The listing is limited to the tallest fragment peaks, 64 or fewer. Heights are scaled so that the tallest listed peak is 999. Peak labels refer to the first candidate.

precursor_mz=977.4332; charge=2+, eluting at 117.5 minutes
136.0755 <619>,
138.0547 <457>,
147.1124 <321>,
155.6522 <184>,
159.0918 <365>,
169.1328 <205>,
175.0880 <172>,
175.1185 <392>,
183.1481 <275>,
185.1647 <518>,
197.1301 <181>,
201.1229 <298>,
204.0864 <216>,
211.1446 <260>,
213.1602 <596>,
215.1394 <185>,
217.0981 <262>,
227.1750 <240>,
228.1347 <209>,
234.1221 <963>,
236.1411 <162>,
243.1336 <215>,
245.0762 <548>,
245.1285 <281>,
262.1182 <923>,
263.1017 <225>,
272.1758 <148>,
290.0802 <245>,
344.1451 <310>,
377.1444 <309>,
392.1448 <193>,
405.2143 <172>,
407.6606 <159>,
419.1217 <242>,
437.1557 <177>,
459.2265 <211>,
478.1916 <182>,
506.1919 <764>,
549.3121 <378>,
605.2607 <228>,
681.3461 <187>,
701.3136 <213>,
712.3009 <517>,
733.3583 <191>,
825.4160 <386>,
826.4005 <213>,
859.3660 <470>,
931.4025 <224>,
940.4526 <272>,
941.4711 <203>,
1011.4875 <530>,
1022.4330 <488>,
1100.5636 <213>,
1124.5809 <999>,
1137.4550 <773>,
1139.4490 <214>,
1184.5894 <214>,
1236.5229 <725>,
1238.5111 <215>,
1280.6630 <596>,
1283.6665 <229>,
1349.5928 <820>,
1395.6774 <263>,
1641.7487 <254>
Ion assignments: [(136.0755, "Y immonium"), (147.1124, "y1"), (234.1221, "a2"), (262.1182, "b2"), (344.1451, "int. DEV"), (377.1444, "b3"), (392.1448, "int. FDE"), (405.2143, "y3-H2O"), (419.1217, "int. C[Carbamidomethyl]EE"), (478.1916, "a4"), (506.1919, "b4"), (605.2607, "b5"), (701.3136, "b6-NH3"), (712.3009, "y5"), (859.3660, "y6"), (1022.4330, "y7"), (1137.4550, "y8"), (1236.5229, "y9"), (1349.5928, "y10")]
Proposed peptide: NFDEVLVDYFC[Carbamidomethyl]EEFK
Posterior probability: 99%
Elemental formula: C90H124N18O29S; Matched intensity: 41%; Bonds covered: 10 of 14; Precursor neutral mass: 1952.852 Da

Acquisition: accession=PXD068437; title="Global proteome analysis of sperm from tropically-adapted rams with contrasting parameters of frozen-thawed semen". In terms of species, the sample is from Ovis aries. Proteolytic enzyme: trypsin. The instrument used was Q Exactive Plus.